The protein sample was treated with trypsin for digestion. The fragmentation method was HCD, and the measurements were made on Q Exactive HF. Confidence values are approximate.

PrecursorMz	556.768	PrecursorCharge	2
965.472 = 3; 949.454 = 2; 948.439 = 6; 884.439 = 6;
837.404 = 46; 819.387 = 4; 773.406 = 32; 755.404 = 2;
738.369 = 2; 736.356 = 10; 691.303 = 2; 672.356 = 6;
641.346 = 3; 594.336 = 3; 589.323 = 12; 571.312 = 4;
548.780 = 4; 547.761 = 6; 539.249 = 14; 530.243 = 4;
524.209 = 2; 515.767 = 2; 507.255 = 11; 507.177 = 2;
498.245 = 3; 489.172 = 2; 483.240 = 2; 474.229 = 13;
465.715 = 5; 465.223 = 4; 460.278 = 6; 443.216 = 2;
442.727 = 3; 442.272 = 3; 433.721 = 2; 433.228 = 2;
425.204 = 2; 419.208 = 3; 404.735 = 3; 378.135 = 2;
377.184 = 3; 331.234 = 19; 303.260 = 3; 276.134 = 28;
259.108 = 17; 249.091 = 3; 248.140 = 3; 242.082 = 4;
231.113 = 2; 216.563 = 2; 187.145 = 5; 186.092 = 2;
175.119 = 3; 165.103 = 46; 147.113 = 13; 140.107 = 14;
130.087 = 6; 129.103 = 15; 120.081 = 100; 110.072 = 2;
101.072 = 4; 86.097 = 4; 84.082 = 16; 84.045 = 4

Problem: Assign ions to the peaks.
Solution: y(1) +K = 147.113, y(2) +K(+56.03) = 331.234, y(3) +E = 460.278, y(4) +E = 589.323, y(5) +M(+15.99) = 736.356, y(6) +T = 837.404, y(6)++ = 419.208, y(7) +Q = 965.472, y(7)++ = 483.240, b(2) +FQ = 276.134, b(3) +T = 377.184, y(1)-H2O = 129.103, y(1)-NH3 = 130.087, y(3)-H2O = 442.272, y(4)-H2O = 571.312, y(5)-CH4SO = 672.356, y(6)-CH4SO = 773.406, y(6)-H2O = 819.387, y(7)-NH3 = 948.439, y(7)-H2O++ = 474.229, b(2)-NH3 = 259.108, a(2) = 248.140, precursor-H2O++ = 547.761, internal TM(+15.99) = 249.091, internal TM(+15.99)E = 378.135, internal EEK(+56.03)-H2O = 425.204, internal EEK(+56.03) = 443.216, internal TM(+15.99)EE = 507.177, immonium E-H2O = 84.045, immonium K-NH3 = 84.082, immonium Q = 101.072, immonium F = 120.081

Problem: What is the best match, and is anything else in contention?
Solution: FQTM(+15.99)EEK(+56.03)K (prob. 0.90)